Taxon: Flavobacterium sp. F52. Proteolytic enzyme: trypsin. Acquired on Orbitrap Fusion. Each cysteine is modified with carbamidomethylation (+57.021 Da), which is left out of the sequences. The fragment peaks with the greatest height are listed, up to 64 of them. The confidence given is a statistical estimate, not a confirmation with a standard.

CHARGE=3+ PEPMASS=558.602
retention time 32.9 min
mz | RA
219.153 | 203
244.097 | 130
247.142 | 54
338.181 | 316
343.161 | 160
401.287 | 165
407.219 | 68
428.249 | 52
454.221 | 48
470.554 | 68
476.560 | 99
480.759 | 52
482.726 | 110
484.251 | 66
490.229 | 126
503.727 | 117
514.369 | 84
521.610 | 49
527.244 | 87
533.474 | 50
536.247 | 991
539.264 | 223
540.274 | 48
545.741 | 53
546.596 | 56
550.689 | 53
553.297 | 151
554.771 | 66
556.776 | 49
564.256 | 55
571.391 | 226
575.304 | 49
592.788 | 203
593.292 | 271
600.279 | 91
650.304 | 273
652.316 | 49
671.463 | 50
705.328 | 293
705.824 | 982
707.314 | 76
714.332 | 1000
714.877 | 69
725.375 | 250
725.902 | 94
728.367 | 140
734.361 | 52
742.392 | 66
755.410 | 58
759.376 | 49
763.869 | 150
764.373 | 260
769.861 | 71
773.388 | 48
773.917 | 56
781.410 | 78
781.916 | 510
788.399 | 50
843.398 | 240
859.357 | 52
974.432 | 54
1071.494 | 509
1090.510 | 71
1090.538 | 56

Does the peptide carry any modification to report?
No modification to report.

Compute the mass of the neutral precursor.
1672.784 Da, i.e. (m/z − 1.00728) × 3.

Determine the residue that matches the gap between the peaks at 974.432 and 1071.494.
The residue matching the gap of 97.062 is proline (P), residue mass 97.053.

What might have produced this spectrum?
FVQDIPMDKFDYR, very high

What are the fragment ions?
mz,ion
219.153,a2
247.142,b2
338.181,y2
343.161,int(VQD)
476.560,y11^3
490.229,b4
527.244,y8-H2O^2
536.247,y8^2
592.788,y9^2
593.292,y9^2 isotope
600.279,y4
650.304,y10^2
705.328,y11-H2O^2
705.824,y11-NH3^2
714.332,y11^2
728.367,y5
763.869,y12^2
764.373,y12^2 isotope
843.398,y6
974.432,y7
1071.494,y8